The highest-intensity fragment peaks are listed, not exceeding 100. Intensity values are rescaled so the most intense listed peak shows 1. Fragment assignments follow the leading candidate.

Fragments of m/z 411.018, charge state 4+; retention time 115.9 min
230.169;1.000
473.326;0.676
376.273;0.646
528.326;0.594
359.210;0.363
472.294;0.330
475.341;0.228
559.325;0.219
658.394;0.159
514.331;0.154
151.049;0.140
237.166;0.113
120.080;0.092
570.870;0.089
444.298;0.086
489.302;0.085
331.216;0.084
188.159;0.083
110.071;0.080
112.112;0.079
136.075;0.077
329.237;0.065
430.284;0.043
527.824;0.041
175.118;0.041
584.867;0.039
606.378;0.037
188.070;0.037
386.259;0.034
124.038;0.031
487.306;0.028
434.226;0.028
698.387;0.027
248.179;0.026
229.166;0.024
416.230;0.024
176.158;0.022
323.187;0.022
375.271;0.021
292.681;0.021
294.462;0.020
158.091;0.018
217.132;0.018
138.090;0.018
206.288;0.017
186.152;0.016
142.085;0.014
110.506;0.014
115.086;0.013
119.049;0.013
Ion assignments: 376.273 y1+ +K(+229.16); 473.326 y2+ +P; 237.166 y2++; 359.210 b1+ +(+229.16)-E; 472.294 b2+ +L; 698.387 b4+ +PE; 528.326 b5++ +K(+229.16); 584.867 b6++ +L; 331.216 a1+; 444.298 a2+; 487.306 EK(+229.16) internal; 230.169 whole tag
Peptide: (+229.16)-ELPEK(+229.16)LPK(+229.16) 99%
Mods: a TMT 6/10/11-plex tag on the N-terminus, a TMT 6/10/11-plex tag on K5 and a TMT 6/10/11-plex tag on K8
Molecular formula: C68[13C]12H136N13[15N]3O19
Theoretical neutral mass: 1640.0481 Da
Backbone bonds with an ion: 6 of 7
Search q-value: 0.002
From protein: Decorin (Dcn, Q01129)
Protein positions: 138-145
Taxon: Rattus norvegicus
Measured neutral mass: 1640.043 Da

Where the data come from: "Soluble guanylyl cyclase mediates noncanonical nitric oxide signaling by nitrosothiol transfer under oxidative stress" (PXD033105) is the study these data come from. Species in the dataset: Mus musculus and Rattus norvegicus. The protease used was trypsin. The measurements were made on Q Exactive HF.